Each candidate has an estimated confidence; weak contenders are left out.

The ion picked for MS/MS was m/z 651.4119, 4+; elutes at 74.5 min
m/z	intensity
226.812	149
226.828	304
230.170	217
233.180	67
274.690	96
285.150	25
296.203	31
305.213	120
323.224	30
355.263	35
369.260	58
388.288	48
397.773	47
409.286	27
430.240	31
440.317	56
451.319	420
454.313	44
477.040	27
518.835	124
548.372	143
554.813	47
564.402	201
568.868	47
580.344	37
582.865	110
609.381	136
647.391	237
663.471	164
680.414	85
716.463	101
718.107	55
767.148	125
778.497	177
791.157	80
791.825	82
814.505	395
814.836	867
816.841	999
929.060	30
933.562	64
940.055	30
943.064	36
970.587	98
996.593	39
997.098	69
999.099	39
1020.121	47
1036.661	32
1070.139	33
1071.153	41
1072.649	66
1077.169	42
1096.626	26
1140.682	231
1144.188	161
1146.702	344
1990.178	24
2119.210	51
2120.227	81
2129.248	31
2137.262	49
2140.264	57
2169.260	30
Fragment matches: 305.213: tag ion, 369.260: b1++, 397.773: b2++, 451.319: y1, 454.313: b3++, 518.835: b4++, 564.402: y2, 582.865: b5++, 647.391: b9+++, 663.471: y3, 680.414: b10+++, 718.107: b11+++, 778.497: y4, 933.562: y11++, 970.587: b9++, 1020.121: b10++, 1036.661: b4, 1146.702: b5-H2O
First choice: [+304.2071]-K[+304.2071]GLEQIK[+304.2071]DDVLK[+304.2071] (prob. 99%)
Calculated monoisotopic mass: 2601.6212 Da
Explained intensity: 31%
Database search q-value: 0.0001
Protein: Nicotinate-nucleotide adenylyltransferase (Bd2547, Q6MK64)
Residues: 265-276
Organism: Bdellovibrio bacteriovorus
Precursor neutral mass: 2601.618 Da
Stretches of unproven order: I6-D8

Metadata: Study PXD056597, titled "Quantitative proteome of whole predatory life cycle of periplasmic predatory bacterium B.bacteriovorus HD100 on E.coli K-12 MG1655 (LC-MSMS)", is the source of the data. The sample comes from Bdellovibrio bacteriovorus HD100. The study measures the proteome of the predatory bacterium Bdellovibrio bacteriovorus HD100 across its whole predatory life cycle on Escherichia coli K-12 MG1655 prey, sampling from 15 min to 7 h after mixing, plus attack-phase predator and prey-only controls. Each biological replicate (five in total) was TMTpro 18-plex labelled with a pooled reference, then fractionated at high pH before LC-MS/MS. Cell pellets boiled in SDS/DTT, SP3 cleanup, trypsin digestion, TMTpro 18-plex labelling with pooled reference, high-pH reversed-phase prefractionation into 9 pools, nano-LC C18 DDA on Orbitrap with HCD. Experimental condition: strain: HD100 and K-12 MG1655; material: cell pellet; genotype: wild type; medium: Ca/HEPES buffer. Proteins were cut into peptides with trypsin. Measured on Orbitrap Fusion Lumos.